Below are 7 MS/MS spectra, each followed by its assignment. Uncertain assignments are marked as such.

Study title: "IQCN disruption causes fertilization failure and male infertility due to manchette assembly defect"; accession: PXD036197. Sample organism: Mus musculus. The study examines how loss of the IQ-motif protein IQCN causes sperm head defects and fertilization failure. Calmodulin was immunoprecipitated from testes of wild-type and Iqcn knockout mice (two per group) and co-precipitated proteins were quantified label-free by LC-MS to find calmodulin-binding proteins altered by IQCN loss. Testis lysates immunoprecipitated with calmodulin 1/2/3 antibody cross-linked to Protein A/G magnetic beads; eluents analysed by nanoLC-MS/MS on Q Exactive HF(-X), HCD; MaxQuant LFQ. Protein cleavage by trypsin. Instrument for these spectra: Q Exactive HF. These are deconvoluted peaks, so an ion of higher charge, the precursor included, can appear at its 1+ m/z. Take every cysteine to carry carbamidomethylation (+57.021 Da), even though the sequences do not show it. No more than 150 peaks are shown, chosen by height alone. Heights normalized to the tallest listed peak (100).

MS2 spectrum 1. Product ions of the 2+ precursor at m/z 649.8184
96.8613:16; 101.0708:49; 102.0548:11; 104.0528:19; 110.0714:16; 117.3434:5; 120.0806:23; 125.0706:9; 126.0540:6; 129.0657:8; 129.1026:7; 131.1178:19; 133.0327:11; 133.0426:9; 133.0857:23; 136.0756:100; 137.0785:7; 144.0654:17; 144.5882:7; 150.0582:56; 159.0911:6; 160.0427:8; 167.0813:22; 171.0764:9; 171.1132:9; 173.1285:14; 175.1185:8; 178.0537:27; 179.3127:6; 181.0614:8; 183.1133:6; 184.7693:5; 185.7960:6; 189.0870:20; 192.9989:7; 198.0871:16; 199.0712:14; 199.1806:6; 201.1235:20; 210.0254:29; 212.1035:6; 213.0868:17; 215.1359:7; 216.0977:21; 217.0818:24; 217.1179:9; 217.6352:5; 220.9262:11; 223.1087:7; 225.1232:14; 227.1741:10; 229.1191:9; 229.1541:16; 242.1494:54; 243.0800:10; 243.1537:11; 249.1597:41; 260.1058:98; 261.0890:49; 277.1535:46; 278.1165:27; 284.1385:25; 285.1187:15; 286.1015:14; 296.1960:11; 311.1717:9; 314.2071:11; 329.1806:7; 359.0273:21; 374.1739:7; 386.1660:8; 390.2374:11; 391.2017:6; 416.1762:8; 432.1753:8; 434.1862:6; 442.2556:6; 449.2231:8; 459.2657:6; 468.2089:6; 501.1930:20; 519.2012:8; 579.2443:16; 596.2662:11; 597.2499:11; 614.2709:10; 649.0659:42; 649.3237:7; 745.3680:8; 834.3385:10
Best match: DTSQSILYLQM 99%
Intensity explained: 40% | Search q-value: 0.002
Peak identities: imm. Y = 136.0756; y_2-H2O = 260.1058; y_1 = 150.0582; imm. Q = 101.0708; y_2-NH3 = 261.0890; y_2 = 278.1165; b_2 = 217.0818; a_2 = 189.0870; b_5-H2O = 501.1930; imm. M = 104.0528; b_2-H2O = 199.0712; b_3-H2O = 286.1015; internal-ILY = 390.2374; internal-SIL = 314.2071; internal-SIL-H2O = 296.1960; b_6-H2O = 614.2709; internal-QSI-H2O = 311.1717; b_7 = 745.3680; b_4 = 432.1753; b_5 = 519.2012; y_3-NH3 = 374.1739; imm. Y 13C = 137.0785; internal-QSI = 329.1806; y_3 = 391.2017

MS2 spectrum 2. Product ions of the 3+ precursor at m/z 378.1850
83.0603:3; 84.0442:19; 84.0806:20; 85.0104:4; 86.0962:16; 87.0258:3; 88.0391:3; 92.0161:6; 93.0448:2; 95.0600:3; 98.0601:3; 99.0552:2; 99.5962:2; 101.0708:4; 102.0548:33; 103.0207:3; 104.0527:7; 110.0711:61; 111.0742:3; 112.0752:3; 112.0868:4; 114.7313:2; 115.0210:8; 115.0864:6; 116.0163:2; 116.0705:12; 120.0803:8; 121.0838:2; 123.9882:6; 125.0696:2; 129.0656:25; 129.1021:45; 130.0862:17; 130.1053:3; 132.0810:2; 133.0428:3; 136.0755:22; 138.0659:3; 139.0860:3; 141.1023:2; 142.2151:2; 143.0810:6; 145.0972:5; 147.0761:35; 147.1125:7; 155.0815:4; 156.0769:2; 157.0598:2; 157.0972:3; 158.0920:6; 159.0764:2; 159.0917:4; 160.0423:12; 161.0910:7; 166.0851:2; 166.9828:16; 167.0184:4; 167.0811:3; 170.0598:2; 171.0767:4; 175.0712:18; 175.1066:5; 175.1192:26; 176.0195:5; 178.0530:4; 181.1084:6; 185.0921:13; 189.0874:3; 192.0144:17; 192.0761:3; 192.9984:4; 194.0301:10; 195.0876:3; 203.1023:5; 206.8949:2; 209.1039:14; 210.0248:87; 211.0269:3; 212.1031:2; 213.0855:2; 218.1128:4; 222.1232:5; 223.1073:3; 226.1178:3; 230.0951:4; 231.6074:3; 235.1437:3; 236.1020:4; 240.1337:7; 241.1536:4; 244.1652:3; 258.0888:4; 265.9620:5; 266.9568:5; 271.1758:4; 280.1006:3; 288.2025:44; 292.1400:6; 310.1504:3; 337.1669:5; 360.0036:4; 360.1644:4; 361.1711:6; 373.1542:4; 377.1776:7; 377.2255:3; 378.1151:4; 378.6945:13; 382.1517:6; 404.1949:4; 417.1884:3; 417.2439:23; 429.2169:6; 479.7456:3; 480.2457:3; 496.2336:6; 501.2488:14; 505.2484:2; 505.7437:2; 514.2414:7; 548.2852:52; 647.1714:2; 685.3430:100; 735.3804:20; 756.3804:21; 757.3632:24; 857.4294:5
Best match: SSTTAHMELR 75% or another sequence or form 25%
Peak identities: y_5 = 685.3430; imm. H = 110.0711; y_4 = 548.2852; y_2 = 288.2025; a_2 = 147.0761; imm. E = 102.0548; y_1 = 175.1192; y_3 = 417.2439; y_6 = 756.3804; imm. E-H2O = 84.0442; b_2 = 175.0712; imm. L/I = 86.0962; imm. M = 104.0527; internal-TAH-H2O = 292.1400; internal-STTA = 361.1711; y_7 2+ = 429.2169; y_1-NH3 = 158.0920; y_7 = 857.4294; y_2-NH3 = 271.1758; imm. R-NH3 = 112.0868; internal-TAH = 310.1504; imm. H 13C = 111.0742; y_8 2+ 13C = 480.2457; y_8 2+ = 479.7456; b_2-H2O = 157.0598

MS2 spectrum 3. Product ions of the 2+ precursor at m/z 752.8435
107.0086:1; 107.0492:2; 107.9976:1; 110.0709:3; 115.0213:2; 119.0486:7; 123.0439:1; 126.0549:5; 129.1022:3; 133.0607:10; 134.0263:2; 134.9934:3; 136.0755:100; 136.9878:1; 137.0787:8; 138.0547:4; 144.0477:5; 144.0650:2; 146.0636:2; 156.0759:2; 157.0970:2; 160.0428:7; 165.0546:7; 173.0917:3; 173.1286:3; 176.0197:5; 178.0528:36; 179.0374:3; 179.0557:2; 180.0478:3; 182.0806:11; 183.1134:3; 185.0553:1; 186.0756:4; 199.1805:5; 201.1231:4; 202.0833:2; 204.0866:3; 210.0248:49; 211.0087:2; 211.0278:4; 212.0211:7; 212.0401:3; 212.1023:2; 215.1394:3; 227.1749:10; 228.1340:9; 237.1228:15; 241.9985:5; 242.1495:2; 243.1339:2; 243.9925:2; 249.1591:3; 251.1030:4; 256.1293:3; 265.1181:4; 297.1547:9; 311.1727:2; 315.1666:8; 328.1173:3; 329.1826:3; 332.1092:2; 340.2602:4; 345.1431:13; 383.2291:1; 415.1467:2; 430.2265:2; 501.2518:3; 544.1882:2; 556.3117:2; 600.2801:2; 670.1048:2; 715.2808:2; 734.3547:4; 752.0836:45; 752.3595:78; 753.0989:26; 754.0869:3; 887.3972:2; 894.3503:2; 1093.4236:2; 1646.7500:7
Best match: LNSLQTDDTATYY 85% or another sequence or form 15%
Intensity explained: 27% | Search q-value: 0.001
Peak identities: imm. Y = 136.0755; y_2 = 345.1431; y_1 = 182.0806; b_3-H2O = 297.1547; b_2 = 228.1340; b_3 = 315.1666; imm. Y 13C = 137.0787; internal-SLQ = 329.1826; b_8 = 887.3972; internal-TDD = 332.1092; internal-SLQT = 430.2265; internal-SLQ-H2O = 311.1727; b_5 = 556.3117; y_6-H2O = 715.2808

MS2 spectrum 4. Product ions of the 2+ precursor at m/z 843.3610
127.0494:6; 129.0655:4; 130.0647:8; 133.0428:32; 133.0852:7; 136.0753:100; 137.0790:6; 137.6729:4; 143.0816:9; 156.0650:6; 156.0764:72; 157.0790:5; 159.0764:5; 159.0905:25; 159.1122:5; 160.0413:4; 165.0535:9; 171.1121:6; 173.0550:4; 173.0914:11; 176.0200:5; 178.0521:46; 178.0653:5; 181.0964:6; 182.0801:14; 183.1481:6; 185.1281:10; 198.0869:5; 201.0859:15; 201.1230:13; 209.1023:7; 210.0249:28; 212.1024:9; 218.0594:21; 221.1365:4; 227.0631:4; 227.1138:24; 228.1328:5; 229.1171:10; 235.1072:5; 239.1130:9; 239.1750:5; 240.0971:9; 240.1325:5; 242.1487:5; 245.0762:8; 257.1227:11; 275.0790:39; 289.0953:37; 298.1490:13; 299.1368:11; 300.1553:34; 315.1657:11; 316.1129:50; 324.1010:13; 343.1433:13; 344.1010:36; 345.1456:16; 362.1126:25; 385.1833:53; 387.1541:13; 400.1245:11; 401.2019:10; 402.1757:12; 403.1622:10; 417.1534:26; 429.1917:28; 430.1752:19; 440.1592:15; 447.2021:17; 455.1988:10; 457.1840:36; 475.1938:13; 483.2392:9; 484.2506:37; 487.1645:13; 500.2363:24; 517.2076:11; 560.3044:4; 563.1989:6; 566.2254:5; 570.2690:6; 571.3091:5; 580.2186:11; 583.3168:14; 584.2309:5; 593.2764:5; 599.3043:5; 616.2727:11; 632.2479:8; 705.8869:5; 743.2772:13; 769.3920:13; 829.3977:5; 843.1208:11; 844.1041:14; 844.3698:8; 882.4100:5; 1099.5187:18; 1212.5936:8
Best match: AEDLAVYYCQQYY 90%
Intensity explained: 22% | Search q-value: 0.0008
Peak identities: imm. Y = 136.0753; b_3 = 316.1129; imm. C(cam) = 133.0428; b_4 = 429.1917; b_5 = 500.2363; y_2 = 345.1456; b_2 = 201.0859; y_1 = 182.0801; a_2 = 173.0914; a_4 = 401.2019; imm. Y 13C = 137.0790; y_4-NH3 = 584.2309; a_6 = 571.3091; b_6 = 599.3043

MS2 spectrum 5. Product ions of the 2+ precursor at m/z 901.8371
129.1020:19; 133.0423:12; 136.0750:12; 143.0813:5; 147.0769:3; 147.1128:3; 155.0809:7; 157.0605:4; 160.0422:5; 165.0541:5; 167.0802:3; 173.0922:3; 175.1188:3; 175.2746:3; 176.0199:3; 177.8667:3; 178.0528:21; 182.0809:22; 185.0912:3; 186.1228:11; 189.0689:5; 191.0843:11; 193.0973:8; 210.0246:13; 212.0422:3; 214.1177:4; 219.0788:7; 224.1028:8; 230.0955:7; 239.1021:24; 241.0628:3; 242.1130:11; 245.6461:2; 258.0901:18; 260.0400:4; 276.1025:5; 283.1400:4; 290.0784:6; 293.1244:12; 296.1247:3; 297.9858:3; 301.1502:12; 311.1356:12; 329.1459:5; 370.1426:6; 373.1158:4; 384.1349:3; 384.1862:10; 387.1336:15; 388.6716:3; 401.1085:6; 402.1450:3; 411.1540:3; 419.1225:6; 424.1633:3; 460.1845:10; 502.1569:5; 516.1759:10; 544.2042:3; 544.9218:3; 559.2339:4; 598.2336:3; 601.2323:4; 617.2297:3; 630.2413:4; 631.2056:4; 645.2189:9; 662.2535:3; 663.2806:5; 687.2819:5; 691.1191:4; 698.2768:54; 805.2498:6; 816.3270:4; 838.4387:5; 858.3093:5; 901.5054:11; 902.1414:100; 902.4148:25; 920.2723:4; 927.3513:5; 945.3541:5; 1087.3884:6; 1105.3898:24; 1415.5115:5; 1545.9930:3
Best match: GKDPCEEECPGSSMGY 99%
Intensity explained: 47% | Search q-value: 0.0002
Peak identities: y_7 = 698.2768; b_9 = 1105.3898; y_2 = 239.1021; y_1 = 182.0809; internal-SMG-H2O = 258.0901; internal-PCE = 387.1336; b_3 = 301.1502; imm. Y = 136.0750; imm. C(cam) = 133.0423; b_2 = 186.1228; internal-PGS = 242.1130; internal-PCEE = 516.1759; internal-PGSSM = 460.1845; internal-PCEEE = 645.2189; internal-PGS-H2O = 224.1028; b_9-H2O = 1087.3884; internal-PCEEEC = 805.2498; y_3 = 370.1426; internal-CEE = 419.1225; internal-CEE-H2O = 401.1085; internal-SMG = 276.1025; b_8-H2O = 927.3513; internal-PGSS = 329.1459; y_8 = 858.3093; b_6 = 687.2819; b_8 = 945.3541; b_13-H2O = 1415.5115; internal-DPCE = 502.1569; b_7 = 816.3270; b_11 2+ = 630.2413; b_3-H2O = 283.1400; y_6 = 601.2323; internal-DPC = 373.1158; y_5 = 544.2042; internal-CPGS = 402.1450

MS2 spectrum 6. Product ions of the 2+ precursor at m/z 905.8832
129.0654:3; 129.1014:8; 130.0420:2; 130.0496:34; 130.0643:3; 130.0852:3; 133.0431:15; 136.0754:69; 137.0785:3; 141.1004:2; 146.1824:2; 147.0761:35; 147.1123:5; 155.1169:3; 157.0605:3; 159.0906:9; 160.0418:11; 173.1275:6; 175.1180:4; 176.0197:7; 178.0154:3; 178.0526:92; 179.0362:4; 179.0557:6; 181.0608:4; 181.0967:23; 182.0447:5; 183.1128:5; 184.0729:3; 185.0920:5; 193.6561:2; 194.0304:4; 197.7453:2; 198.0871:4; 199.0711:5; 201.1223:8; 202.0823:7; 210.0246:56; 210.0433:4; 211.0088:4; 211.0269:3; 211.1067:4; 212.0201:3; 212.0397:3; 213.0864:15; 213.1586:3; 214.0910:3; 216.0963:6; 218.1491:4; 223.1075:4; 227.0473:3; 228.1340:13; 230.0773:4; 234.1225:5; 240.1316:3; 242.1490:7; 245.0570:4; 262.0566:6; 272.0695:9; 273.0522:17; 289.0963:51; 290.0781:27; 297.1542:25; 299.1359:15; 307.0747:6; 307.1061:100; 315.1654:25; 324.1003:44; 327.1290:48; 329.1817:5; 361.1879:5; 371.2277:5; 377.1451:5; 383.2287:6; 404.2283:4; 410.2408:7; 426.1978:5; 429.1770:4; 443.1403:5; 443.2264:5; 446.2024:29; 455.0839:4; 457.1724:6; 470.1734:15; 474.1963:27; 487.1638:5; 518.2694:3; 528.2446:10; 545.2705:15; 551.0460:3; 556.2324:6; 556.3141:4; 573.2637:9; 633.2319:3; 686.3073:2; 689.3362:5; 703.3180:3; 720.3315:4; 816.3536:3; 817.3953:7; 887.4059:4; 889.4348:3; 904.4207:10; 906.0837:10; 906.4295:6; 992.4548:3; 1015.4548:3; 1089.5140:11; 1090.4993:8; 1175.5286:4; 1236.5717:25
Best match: INSLQSEDFGSYYCQ 99%
Intensity explained: 36% | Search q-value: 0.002
Peak identities: y_2 = 307.1061; imm. Y = 136.0754; y_2-H2O = 289.0963; y_1 = 147.0761; y_1-NH3 = 130.0496; y_2-NH3 = 290.0781; b_3 = 315.1654; b_3-H2O = 297.1542; imm. C(cam) = 133.0431; y_3 = 470.1734; b_2 = 228.1340; b_4-H2O = 410.2408; internal-NSLQ = 443.2264; internal-SLQ = 329.1817; internal-YYC = 487.1638; b_8 = 887.4059; b_2-NH3 = 211.1067; imm. Y 13C = 137.0785; y_4 = 633.2319; y_1-H2O = 129.0654

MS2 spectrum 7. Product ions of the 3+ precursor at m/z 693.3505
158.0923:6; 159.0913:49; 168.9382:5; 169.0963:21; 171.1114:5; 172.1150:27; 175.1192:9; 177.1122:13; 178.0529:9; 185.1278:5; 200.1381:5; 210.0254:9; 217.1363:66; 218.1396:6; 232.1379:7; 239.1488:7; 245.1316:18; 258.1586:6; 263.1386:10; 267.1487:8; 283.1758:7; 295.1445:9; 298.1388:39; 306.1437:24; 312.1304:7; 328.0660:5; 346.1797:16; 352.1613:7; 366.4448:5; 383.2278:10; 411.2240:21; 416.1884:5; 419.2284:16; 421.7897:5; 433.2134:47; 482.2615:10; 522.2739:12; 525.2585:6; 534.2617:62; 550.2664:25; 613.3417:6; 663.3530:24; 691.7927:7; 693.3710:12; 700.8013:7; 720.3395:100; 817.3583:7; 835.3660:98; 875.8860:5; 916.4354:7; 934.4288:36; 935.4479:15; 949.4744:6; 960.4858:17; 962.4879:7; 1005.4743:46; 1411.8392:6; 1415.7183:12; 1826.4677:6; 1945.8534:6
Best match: MITGFLPAEIAVDWTSNGR 99%
Intensity explained: 77% | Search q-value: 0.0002
Peak identities: y_6 = 720.3395; y_7 = 835.3660; a_2 = 217.1363; y_5 = 534.2617; imm. W = 159.0913; y_4 = 433.2134; y_9 = 1005.4743; internal-PAE = 298.1388; y_8 = 934.4288; b_5 = 550.2664; internal-TGF = 306.1437; b_6 = 663.3530; internal-PA = 169.0963; internal-LPAE = 411.2240; b_2 = 245.1316; b_9 = 960.4858; internal-ITGF = 419.2284; b_3 = 346.1797; a_5 = 522.2739; internal-PAEIA = 482.2615; y_1 = 175.1192; y_8-H2O = 916.4354; y_2 = 232.1379; y_6-NH3 2+ = 352.1613; y_7-H2O = 817.3583; y_1-NH3 = 158.0923; a_2 13C = 218.1396; y_4-NH3 = 416.1884; internal-IA = 185.1278; internal-AV = 171.1114